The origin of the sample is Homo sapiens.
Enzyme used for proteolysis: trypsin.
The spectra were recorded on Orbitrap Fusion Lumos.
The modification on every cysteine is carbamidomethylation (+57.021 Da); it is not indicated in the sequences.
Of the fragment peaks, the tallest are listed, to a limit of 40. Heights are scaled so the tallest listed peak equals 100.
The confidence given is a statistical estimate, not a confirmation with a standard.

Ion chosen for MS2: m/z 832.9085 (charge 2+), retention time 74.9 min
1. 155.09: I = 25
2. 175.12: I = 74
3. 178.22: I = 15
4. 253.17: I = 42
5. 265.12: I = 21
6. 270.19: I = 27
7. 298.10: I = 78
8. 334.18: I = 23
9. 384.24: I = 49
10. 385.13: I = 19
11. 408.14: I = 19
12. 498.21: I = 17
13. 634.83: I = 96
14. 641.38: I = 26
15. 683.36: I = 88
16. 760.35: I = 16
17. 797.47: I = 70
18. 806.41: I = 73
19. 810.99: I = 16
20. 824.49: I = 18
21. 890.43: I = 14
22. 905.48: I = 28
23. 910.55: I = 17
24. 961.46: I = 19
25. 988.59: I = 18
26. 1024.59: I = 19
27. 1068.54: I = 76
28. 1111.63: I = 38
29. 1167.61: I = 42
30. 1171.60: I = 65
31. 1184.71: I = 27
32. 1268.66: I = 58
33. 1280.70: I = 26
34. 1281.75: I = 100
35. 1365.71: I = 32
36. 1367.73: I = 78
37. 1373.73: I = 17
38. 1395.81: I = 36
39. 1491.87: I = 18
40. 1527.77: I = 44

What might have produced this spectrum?
HCSLVYVPEEIYR
Posterior probability: 0.99
Other possibilities: -

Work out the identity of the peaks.
ion	m/z
y1	175.12
b2	298.10
b3	385.13
b4	498.21
b6	760.35
y6	806.41
y7	905.48
y8	1068.54
y9	1167.61
y10	1280.70
y11	1367.73
y12	1527.77
Further peaks fit a co-eluting peptide: LRNPPVNAISTTLLR/2 at m/z 832.99, with b2 270.19, b3 384.24, y11 1184.71, y12 1281.75, y13 1395.81